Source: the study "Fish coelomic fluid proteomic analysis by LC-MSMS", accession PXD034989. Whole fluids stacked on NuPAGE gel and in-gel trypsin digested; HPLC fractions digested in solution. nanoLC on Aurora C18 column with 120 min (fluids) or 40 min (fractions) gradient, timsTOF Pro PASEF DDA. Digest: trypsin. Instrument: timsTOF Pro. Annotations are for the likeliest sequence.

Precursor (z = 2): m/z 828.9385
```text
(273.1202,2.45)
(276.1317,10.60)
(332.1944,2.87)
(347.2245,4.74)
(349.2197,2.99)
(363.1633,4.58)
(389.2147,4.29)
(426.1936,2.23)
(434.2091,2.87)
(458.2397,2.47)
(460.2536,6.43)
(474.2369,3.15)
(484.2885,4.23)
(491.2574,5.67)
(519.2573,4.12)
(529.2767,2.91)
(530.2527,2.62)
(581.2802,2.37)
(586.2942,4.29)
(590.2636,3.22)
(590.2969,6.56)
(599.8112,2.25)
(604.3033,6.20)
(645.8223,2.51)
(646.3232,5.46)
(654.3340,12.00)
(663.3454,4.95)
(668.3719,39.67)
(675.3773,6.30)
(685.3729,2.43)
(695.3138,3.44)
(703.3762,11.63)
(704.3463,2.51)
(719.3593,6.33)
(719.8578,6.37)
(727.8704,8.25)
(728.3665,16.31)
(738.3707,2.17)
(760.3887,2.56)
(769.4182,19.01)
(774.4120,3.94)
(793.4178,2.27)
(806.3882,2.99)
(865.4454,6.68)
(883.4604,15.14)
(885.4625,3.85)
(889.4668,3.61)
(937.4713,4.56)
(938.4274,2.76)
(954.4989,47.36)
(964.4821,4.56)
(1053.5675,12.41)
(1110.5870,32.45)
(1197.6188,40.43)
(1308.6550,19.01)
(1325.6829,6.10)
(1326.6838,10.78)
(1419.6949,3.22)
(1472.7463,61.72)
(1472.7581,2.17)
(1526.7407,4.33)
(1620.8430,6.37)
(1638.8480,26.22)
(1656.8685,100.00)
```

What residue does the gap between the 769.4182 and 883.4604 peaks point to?
Peak-to-peak difference 114.0422; matches asparagine (N), residue mass 114.0429.

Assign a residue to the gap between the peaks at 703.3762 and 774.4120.
The gap is 71.0358, which matches alanine (A), residue mass 71.0371.

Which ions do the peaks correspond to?
| m/z | ion |
|---|---|
| 273.1202 | QSG internal |
| 276.1317 | FQ internal |
| 332.1944 | b3 |
| 347.2245 | y3 |
| 363.1633 | FQS internal |
| 389.2147 | IFQ internal |
| 460.2536 | b4 |
| 484.2885 | y4 |
| 529.2767 | b5-H2O |
| 586.2942 | b6-H2O |
| 604.3033 | b6 |
| 654.3340 | y13-H2O^2 |
| 663.3454 | y13^2 |
| 668.3719 | y6 |
| 675.3773 | a7 |
| 703.3762 | b7 |
| 727.8704 | y14-H2O^2 |
| 728.3665 | y14-NH3^2 |
| 769.4182 | y7 |
| 774.4120 | b8 |
| 793.4178 | y15^2 |
| 865.4454 | y8-H2O |
| 883.4604 | y8 |
| 937.4713 | y9-NH3 |
| 954.4989 | y9 |
| 1053.5675 | y10 |
| 1110.5870 | y11 |
| 1197.6188 | y12 |
| 1308.6550 | y13-NH3 |
| 1325.6829 | y13 |
| 1472.7463 | y14 |
| 1656.8685 | prec |

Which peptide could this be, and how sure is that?
AIFQSGVANTPSHSIK
Estimated probability: 99%

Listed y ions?
y3, y4, y6, y7, y8, y9, y10, y11, y12, y13, y14 and y15.

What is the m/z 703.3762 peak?
m/z: 703.3762 | Ion: b7 | Description: the first 7 residues (AIFQSGV), charge 1+

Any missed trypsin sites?
No.